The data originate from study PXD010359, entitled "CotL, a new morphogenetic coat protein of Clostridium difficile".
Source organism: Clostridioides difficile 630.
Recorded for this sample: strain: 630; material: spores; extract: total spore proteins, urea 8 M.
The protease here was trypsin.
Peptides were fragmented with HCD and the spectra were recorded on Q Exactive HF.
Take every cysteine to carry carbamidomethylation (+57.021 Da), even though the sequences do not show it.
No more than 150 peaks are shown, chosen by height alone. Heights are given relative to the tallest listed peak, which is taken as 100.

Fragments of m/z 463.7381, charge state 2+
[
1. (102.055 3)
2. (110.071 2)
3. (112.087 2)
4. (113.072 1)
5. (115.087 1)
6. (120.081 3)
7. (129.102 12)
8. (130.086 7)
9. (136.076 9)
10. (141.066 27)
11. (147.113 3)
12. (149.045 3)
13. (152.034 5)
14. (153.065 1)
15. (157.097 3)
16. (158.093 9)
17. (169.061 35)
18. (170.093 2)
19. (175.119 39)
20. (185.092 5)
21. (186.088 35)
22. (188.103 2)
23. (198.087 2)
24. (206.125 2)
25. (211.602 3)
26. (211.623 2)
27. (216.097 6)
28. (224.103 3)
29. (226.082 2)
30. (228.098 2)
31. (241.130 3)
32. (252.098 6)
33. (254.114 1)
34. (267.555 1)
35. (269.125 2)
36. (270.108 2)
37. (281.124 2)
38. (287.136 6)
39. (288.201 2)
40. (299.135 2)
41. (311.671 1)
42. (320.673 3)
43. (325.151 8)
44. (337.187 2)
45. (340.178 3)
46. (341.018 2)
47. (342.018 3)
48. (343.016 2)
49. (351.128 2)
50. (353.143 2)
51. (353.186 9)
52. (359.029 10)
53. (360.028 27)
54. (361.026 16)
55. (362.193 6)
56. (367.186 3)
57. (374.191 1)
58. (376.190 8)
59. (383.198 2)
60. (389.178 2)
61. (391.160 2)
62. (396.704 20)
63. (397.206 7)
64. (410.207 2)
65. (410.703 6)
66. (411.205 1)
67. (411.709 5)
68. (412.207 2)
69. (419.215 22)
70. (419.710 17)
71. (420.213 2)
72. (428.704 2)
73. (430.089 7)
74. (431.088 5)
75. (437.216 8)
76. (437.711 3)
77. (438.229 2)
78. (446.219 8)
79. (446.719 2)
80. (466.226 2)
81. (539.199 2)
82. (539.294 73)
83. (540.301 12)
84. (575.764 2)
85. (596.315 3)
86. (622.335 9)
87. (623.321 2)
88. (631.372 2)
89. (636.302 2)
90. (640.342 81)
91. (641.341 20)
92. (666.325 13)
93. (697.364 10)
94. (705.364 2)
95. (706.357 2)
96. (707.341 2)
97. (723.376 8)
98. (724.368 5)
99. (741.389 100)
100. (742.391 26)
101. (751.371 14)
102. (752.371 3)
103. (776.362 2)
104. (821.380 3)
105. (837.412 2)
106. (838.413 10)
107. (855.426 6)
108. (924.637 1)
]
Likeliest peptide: ANTTN(-17.03)GPIR
Confidence: 0.70
Neutral mass: 925.462 Da
Assignments: y1 175.12; y2 288.20; y5 539.29; y6 640.34; y6^2 320.67; y7 741.39; y8 855.43; b2 186.09; b3 287.14; y6-H2O 622.34; y6-NH3 623.32; y6-H2O^2 311.67; y7-H2O 723.38; y7-NH3 724.37; y7-H2O^2 362.19; y8-H2O 837.41; y8-NH3 838.41; y8-H2O^2 419.22; y8-NH3^2 419.71; b2-NH3 169.06; b3-H2O 269.13; b3-NH3 270.11; a2 158.09; int NT-CO 188.10; int NT-H2O 198.09; int NT 216.10; int N(-17.03)GP 252.10; int TN(-17.03)GP 353.14; immonium R-NH3 112.09; y8-NH3^2+i 420.21; y5+i 540.30; y6+i 641.34; y7+i 742.39